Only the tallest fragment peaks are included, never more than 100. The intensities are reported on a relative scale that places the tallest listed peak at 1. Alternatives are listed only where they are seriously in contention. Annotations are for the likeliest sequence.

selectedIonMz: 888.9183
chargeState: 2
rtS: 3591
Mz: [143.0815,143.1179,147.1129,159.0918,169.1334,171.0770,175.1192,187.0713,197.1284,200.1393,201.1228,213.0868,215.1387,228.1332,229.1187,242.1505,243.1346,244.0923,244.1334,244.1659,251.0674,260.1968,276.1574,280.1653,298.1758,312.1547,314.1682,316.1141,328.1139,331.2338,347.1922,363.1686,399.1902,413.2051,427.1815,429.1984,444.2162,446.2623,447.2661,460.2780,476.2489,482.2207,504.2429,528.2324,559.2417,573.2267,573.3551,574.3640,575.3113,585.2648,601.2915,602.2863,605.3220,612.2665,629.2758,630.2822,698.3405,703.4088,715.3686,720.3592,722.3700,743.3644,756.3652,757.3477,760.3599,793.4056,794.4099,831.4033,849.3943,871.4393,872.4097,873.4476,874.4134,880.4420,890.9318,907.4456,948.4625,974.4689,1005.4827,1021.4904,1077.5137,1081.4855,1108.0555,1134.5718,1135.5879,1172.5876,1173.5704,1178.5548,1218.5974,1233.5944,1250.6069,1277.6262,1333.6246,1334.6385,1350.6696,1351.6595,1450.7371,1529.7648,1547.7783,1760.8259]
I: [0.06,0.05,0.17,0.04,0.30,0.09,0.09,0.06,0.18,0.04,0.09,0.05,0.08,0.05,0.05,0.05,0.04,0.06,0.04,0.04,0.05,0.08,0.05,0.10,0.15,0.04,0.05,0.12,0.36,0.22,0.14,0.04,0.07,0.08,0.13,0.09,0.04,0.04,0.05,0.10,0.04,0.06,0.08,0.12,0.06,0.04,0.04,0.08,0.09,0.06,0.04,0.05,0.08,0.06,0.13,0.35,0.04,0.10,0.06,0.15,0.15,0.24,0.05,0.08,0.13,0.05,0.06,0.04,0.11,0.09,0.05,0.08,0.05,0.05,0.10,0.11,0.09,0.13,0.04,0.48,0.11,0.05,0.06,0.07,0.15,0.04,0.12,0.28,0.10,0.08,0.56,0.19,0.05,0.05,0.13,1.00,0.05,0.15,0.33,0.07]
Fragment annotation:
147.1129: y(1)
276.1574: y(2)
280.1653: int PVT-H2O
298.1758: int PVT
312.1547: int DPV
328.1139: b(3)
347.1922: y(3)
399.1902: a(4)
413.2051: int DPVT
427.1815: b(4)
429.1984: int EVAE
446.2623: y(4)
528.2324: b(5)
575.3113: y(5)
722.3700: y(6)
793.4056: y(7)
831.4033: y(15)^2+
907.4456: y(8)
1021.4904: y(9)
1134.5718: y(10)
1333.6246: y(12)-NH3
1334.6385: y(12)-NH3 M+1
1350.6696: y(12)
1529.7648: y(14)-NH3
Likeliest peptide: DDPVTN(deam)LNNAFEVAEK
ID confidence: 0.95
Alternative assignments: none found
Modifications: deamidation on N6
Molecular formula: C76H117N19O30
Calculated mass: 1775.8214 Da
Intensity explained: 26%
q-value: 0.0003
Species: Homo sapiens
Measured neutral mass: 1775.822 Da
Order not fixed by the main ion series: D2-P3

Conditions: Taxon: Homo sapiens. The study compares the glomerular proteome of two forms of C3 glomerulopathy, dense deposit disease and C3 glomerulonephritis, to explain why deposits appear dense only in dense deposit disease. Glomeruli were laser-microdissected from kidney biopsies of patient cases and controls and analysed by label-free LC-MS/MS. FFPE kidney sections; glomeruli laser-microdissected, heat-extracted in Tris/zwittergent, reduced (TCEP), alkylated, trypsin/LysC digested; nanoLC C18 80-min gradient, DDA on Orbitrap Exploris 480 or Q Exactive HF. The peptides come from proteins digested with trypsin.